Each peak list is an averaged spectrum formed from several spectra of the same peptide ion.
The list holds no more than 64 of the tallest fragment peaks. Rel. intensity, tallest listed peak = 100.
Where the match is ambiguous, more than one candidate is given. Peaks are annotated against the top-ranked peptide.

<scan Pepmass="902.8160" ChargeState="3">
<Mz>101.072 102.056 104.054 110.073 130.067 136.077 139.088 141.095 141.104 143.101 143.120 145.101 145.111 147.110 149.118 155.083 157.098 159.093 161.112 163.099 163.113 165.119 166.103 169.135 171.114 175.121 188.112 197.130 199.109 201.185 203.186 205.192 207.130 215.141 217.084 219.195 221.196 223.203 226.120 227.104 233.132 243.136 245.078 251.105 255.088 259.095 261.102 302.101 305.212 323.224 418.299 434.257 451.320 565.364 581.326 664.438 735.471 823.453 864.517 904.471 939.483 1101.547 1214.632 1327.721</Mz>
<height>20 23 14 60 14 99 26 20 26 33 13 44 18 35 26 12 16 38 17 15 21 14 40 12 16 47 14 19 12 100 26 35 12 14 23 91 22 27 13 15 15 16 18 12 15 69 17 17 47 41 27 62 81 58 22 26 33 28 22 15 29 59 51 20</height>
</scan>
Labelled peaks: 451.320 is y(1) +K(+304.21) | 565.364 is y(2) +N | 664.438 is y(3) +V | 735.471 is y(4) +A | 864.517 is y(5) +E | 434.257 is b(1) +(+304.21)-E | 581.326 is b(2) +F | 823.453 is b(4) +LE | 1101.547 is b(6) +N(+0.98)Y | 1214.632 is b(7) +L | 1327.721 is b(8) +L | 302.101 is DEG internal | 102.056 is imm(E) | 136.077 is imm(Y) | 305.212 is tag ion
Plausible peptides:
1. (+304.21)-EFLEN(+0.98)YLLTDEGLEAVNK(+304.21) (high, 99%)
Modifications: an iTRAQ 8-plex tag on the N-terminus, deamidation on N5 and an iTRAQ 8-plex tag on K18
Formula: C108[13C]14H192N26[15N]2O40
Monoisotopic mass: 2705.4261 Da
Bonds covered: 11 of 17
From protein: Maltose/maltodextrin-binding periplasmic protein (malE, P0AEX9)
Protein positions: 304-321

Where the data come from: Sampled organism(s): Escherichia coli. These are HCD spectra.